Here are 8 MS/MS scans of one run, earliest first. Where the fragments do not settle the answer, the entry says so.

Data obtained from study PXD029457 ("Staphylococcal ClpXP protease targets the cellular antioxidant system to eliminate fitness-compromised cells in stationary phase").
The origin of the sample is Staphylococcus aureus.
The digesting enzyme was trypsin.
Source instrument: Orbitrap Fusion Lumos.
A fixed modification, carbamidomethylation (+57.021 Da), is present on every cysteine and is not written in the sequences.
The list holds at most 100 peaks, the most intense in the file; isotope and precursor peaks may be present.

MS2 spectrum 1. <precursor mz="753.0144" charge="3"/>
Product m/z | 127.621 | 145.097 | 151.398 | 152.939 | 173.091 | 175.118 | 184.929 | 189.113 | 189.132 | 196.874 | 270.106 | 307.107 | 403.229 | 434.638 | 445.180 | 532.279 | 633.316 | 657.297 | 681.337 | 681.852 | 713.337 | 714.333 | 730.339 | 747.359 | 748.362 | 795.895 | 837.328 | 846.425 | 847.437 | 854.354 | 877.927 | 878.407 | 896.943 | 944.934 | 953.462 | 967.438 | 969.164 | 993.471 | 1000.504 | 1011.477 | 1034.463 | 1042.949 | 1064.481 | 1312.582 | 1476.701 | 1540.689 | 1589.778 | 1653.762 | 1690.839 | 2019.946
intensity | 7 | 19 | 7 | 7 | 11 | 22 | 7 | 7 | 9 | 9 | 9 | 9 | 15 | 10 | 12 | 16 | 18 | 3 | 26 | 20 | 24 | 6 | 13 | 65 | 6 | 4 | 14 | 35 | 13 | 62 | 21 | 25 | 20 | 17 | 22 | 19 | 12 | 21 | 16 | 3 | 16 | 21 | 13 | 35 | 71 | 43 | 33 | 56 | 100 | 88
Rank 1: ATDNTTIDIPEAM(ox)VNTELDR + a sodium ion in place of a proton (+21.982 Da) (site open)
ID confidence: 90%
Neutral mass: 2256.021 Da
Marked peaks: 145.097 a2, 173.091 b2, 175.118 y1, 270.106 b3-H2O, 403.229 y3, 532.279 y4, 633.316 y5, 730.339 y6-NH3, 747.359 y6, 748.362 y6 iso1, 837.328 b8-NH3, 846.425 y7, 854.354 b8, 877.927 y15^2+, 967.438 b9, 993.471 y8, 1000.504 y9-CH4SO, 1034.463 y18-NH3^2+, 1064.481 b10, 1540.689 y13, 1589.778 y14-CH4SO, 1653.762 y14

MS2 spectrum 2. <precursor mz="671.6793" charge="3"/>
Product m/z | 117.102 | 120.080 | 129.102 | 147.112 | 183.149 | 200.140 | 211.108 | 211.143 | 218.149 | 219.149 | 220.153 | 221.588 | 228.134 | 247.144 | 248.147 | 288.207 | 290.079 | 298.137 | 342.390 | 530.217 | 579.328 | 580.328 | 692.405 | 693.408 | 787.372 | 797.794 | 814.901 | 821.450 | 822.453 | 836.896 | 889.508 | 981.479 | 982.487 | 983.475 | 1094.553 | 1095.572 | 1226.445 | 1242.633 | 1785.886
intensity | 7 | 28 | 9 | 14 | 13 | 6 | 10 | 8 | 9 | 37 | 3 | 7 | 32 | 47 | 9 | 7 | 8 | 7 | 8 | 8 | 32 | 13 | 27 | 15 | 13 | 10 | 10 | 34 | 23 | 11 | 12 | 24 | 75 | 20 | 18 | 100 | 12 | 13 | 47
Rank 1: VQLVGDDLFVTNTEILAK plus a calcium ion in place of two protons (+37.947 Da), site not determined
ID confidence: 40%
Other contenders: other, probability 60%
Neutral mass: 2012.016 Da
Marked peaks: 120.080 F immonium, 129.102 y1-H2O, 147.112 y1, 200.140 a2, 211.108 b2-NH3, 218.149 y2, 228.134 b2, 787.372 y14^2+, 1785.886 y16

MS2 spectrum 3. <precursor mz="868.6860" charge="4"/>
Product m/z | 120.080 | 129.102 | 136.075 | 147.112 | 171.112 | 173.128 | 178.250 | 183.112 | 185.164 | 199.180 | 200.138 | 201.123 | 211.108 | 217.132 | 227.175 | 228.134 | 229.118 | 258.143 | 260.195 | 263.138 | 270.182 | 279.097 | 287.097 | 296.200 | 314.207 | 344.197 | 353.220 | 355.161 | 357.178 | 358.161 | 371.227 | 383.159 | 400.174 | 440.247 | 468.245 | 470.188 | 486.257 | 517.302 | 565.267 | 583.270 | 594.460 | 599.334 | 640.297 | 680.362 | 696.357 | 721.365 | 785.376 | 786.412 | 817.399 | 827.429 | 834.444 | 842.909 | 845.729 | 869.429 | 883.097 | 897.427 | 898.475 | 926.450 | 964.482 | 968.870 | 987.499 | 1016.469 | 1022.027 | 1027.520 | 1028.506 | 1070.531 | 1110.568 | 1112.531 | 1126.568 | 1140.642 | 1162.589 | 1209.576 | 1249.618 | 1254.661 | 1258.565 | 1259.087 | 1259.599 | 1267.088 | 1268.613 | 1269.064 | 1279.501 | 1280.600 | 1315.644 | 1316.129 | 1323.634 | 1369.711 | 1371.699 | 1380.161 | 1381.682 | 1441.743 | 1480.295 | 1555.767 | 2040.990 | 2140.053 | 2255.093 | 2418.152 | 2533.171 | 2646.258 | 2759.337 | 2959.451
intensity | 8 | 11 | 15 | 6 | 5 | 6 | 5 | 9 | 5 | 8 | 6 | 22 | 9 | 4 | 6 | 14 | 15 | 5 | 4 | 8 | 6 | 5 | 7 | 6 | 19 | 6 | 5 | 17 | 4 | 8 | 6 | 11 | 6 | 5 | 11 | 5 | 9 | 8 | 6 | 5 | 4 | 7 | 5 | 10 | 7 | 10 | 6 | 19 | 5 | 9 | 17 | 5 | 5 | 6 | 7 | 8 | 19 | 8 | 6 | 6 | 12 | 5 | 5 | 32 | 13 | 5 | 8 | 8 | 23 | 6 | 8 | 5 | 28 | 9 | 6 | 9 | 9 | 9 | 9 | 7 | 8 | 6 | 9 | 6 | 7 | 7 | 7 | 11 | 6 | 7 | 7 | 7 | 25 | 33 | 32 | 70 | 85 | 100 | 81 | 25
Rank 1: INN(deam)GISLLIDYDVNNKEDADKVEAFYEQIK
ID confidence: 80%
Other contenders: IN(deam)NGISLLIDYDVNNKEDADKVEAFYEQIK, probability 10%
Neutral mass: 3470.715 Da
Marked peaks for the leading candidate: 120.080 F immonium, 129.102 y1-H2O, 136.075 Y immonium, 147.112 y1, 171.112 GI internal, 173.128 IS-CO internal, 183.112 IS-H2O internal, 199.180 LL-CO internal, 200.138 a2, 201.123 IS internal, 211.108 b2-NH3, 227.175 LL internal, 228.134 b2, 229.118 ID internal, 258.143 KE internal, 260.195 y2, 279.097 DY internal, 287.097 NN(deam)G internal, 314.207 ISL internal, 371.227 y3-NH3, 383.159 b4-NH3, 517.302 y4, 583.270 b6-NH3, 680.362 y5, 696.357 b7-NH3, 827.429 y6, 842.909 y14^2+, 898.475 y7, 1027.520 y8, 1070.531 y18^2+, 1126.568 y9, 1209.576 y20^2+, 1254.661 y10, 1258.565 y21-NH3^2+, 1267.088 y21^2+, 1315.644 b12-NH3, 1323.634 y22^2+, 1369.711 y11, 1380.161 y23^2+, 1555.767 y13, 2040.990 y17, 2140.053 y18, 2255.093 y19, 2418.152 y20, 2533.171 y21, 2646.258 y22, 2759.337 y23, 2959.451 y25

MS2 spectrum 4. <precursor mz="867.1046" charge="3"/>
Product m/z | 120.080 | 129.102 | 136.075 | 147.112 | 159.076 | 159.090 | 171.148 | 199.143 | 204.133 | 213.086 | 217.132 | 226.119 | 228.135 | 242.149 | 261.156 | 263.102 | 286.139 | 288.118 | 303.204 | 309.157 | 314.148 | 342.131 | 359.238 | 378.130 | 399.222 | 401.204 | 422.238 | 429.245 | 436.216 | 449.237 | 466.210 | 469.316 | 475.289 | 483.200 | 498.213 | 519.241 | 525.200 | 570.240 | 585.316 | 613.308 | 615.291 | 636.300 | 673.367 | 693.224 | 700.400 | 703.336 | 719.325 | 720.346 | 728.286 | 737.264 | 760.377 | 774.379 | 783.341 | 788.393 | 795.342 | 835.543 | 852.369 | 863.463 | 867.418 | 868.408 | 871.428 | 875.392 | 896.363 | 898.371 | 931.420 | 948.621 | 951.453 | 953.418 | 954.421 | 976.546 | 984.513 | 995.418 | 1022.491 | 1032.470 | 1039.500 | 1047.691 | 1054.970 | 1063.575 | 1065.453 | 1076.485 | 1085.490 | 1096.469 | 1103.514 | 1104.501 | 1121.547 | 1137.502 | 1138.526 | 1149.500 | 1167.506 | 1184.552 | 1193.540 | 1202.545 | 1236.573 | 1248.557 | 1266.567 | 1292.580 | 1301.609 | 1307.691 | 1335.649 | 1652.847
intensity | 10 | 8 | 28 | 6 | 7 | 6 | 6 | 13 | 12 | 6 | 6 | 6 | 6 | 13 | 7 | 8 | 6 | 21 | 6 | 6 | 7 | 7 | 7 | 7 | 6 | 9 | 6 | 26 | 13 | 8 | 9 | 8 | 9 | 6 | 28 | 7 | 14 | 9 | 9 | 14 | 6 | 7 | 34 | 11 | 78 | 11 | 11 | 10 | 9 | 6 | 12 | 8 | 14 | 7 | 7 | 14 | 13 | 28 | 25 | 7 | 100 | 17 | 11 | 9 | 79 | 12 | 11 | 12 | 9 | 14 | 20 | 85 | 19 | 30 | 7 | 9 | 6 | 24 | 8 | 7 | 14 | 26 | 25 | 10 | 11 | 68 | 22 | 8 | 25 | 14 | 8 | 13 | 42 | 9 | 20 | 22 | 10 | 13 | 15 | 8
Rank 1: TGEIVGYLDTENPFSLYPQTINK
ID confidence: 99%
Calculated mass: 2598.2853 Da | Bond coverage: 12 of 22 | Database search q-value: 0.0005 | Neutral mass: 2598.292 Da
Marked peaks: 120.080 F immonium, 129.102 y1-H2O, 136.075 Y immonium, 147.112 y1, 159.076 b2, 261.156 y2, 288.118 b3, 401.204 b4, 475.289 y4, 700.400 y6, 720.346 b7, 863.463 y7, 976.546 y8, 1063.575 y9, 1292.580 b12, 1307.691 y11

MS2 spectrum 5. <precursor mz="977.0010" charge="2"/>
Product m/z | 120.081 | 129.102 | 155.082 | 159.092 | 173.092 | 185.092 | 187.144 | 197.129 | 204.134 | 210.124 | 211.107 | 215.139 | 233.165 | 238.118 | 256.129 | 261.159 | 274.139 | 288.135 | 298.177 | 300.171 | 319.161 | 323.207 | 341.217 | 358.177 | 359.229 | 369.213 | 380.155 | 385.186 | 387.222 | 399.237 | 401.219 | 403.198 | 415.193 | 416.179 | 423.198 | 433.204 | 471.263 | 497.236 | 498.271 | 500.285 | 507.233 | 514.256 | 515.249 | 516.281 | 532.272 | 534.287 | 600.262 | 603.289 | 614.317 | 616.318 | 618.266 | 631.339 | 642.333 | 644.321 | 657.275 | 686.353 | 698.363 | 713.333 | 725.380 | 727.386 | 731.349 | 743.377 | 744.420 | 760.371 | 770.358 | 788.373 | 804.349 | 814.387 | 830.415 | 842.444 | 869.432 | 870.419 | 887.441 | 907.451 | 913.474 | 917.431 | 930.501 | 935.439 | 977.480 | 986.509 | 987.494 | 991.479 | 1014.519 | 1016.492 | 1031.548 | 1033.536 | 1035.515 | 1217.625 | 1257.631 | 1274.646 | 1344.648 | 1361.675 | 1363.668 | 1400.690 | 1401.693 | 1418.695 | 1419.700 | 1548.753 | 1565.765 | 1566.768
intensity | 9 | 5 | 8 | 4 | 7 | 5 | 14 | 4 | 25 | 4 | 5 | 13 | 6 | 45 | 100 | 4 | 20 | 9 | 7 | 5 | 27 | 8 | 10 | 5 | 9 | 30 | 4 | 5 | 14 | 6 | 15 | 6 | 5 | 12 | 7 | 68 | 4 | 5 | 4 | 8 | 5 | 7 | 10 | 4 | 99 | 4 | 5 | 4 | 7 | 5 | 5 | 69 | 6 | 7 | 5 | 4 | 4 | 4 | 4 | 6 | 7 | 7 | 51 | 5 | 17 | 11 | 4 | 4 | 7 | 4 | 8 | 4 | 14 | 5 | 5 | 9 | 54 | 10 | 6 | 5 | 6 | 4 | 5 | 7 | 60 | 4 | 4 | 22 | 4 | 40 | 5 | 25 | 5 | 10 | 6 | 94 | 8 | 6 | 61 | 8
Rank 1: ATTLFGSGWTWLVVNDGK via the M+1 peak
ID confidence: 99%
Calculated mass: 1950.9840 Da | Bond coverage: 15 of 17 | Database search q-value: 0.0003 | Neutral mass: 1951.987 Da (M+1 peak)
Marked peaks: 120.081 F immonium, 129.102 y1-H2O, 155.082 b2-H2O, 159.092 W immonium, 173.092 b2, 187.144 TL-CO internal, 197.129 TL-H2O internal, 204.134 y2, 215.139 TL internal, 233.165 LF-CO internal, 256.129 b3-H2O, 261.159 LF internal, 274.139 b3, 288.135 WT internal, 300.171 WL internal, 319.161 y3, 359.229 a4, 369.213 b4-H2O, 387.222 b4, 399.237 WLV internal, 401.219 TWL internal, 415.193 y4-H2O, 416.179 y4-NH3, 433.204 y4, 500.285 TWLV internal, 514.256 y5-H2O, 515.249 y5-NH3, 516.281 y9^2+, 532.272 y5, 534.287 b5, 614.317 y6-NH3, 631.339 y6, 727.386 y7-NH3, 744.420 y7, 913.474 y8-NH3, 930.501 y8, 1014.519 y9-NH3, 1031.548 y9, 1217.625 y10, 1257.631 y11-NH3, 1274.646 y11, 1344.648 y12-NH3, 1361.675 y12, 1400.690 y13-H2O, 1401.693 y13-H2O iso1, 1418.695 y13, 1419.700 y13 iso1, 1548.753 y14-NH3, 1565.765 y14, 1566.768 y14 iso1

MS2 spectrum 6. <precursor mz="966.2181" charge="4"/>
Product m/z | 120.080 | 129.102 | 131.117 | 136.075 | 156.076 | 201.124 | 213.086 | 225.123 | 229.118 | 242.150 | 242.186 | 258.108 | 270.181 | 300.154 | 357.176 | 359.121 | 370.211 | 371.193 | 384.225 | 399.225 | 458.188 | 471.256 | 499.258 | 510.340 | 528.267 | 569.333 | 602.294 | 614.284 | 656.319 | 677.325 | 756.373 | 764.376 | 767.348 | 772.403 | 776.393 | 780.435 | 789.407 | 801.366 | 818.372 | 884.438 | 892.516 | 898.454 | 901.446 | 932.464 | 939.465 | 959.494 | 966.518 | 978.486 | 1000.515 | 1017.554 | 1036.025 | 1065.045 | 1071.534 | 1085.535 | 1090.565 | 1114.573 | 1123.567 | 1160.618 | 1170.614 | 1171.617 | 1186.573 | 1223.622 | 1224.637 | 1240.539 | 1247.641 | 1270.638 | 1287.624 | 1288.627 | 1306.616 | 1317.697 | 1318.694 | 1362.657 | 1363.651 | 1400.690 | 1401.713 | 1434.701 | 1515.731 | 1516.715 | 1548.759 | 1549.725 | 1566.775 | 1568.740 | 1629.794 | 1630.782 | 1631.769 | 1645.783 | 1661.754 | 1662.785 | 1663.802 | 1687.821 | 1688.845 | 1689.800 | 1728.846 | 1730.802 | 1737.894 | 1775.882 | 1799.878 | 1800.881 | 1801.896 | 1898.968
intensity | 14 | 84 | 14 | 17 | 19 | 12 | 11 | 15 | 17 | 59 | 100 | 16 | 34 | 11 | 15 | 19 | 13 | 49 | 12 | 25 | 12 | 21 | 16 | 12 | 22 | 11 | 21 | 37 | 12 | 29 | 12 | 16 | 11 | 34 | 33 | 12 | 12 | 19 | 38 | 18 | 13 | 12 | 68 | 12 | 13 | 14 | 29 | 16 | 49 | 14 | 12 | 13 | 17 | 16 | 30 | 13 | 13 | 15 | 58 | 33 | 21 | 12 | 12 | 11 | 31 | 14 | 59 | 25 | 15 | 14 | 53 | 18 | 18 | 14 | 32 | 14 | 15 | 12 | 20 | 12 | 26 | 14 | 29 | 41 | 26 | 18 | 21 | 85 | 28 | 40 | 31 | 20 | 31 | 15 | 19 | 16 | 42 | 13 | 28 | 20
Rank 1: FEM(ox)VQILDENGNVVNEDLVPDLTDEQLVELMER
ID confidence: 60%
Other contenders: other, probability 40%
Neutral mass: 3860.843 Da
Marked peaks: 120.080 F immonium, 677.325 y5, 764.376 b6, 776.393 y6, 1000.515 y8-NH3, 1017.554 y8, 1362.657 y11, 1363.651 y11 iso1, 1549.725 y27^2+, 1687.821 y14

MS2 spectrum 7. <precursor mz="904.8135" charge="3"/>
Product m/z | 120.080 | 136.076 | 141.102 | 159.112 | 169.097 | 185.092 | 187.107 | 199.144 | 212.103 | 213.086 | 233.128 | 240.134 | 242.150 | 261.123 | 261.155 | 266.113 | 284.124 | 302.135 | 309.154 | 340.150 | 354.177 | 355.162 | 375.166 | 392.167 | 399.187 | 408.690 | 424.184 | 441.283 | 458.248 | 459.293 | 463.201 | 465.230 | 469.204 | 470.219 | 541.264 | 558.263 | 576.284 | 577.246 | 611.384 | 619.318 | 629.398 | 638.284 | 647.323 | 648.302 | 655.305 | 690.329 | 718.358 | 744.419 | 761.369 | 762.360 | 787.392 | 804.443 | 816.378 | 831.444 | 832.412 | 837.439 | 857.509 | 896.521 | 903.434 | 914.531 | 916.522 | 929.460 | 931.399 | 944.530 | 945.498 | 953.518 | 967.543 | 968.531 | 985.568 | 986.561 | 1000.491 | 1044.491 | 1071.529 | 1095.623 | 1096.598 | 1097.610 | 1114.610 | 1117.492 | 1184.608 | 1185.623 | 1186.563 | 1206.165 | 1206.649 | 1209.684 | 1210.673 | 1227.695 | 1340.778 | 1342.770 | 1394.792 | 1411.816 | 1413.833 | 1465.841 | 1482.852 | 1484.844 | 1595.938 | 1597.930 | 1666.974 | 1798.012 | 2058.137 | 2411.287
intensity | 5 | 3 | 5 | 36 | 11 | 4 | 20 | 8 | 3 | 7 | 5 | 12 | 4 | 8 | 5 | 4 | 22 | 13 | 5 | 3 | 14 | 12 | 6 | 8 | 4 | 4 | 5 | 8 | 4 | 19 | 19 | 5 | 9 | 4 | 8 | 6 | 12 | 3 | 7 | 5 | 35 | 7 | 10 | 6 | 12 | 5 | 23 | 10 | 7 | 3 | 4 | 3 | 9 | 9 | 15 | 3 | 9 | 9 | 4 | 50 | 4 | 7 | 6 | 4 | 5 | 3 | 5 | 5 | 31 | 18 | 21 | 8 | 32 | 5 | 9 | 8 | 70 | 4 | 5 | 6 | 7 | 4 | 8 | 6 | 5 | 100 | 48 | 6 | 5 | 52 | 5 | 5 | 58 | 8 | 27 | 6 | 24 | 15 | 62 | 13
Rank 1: SVDPAANPYMALAAILEAGLDGIK(but)NK
ID confidence: 90%
Calculated mass: 2711.4204 Da | Bond coverage: 20 of 25 | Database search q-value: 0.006 | Neutral mass: 2711.419 Da
Marked peaks: 136.076 Y immonium, 159.112 a2, 169.097 b2-H2O, 185.092 DP-CO internal, 187.107 b2, 212.103 NP internal, 213.086 DP internal, 233.128 PY-CO internal, 240.134 PAA internal, 242.150 AGL internal, 261.123 PY internal, 261.155 y2, 284.124 b3-H2O, 302.135 b3, 354.177 PAAN internal, 355.162 DPAA internal, 375.166 NPY internal, 392.167 PYM internal, 399.187 b4, 441.283 y3-H2O, 459.293 y3, 463.201 PYMA internal, 541.264 b6, 576.284 PYMAL internal, 629.398 y5, 638.284 b7-NH3, 647.323 PYMALA internal, 655.305 b7, 744.419 y6, 804.443 y23^3+, 857.509 y7, 896.521 y8-H2O, 914.531 y8, 985.568 y9, 1096.598 y10-H2O, 1097.610 y10-H2O iso1, 1114.610 y10, 1117.492 b11, 1206.165 y23^2+, 1209.684 y11-H2O, 1227.695 y11, 1340.778 y12, 1394.792 y13-NH3, 1411.816 y13, 1482.852 y14, 1595.938 y15, 1666.974 y16, 1798.012 y17, 2058.137 y19, 2411.287 y23

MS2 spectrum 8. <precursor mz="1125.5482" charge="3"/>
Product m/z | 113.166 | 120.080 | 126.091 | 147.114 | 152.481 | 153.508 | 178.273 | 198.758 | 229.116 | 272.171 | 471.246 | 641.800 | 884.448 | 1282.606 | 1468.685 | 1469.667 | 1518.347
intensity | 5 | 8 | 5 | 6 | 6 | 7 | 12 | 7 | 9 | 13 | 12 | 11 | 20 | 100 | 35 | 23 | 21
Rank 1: EILDLPDYVFPVFGMAVGEPADDENGAAK(ac)PR
ID confidence: 35%
Other contenders: other, probability 65%
Neutral mass: 3373.623 Da
Marked peaks: 120.080 F immonium, 126.091 K(ac)-NH3 immonium, 272.171 y2, 471.246 b4, 641.800 y12^2+, 884.448 y8, 1282.606 y12, 1468.685 y14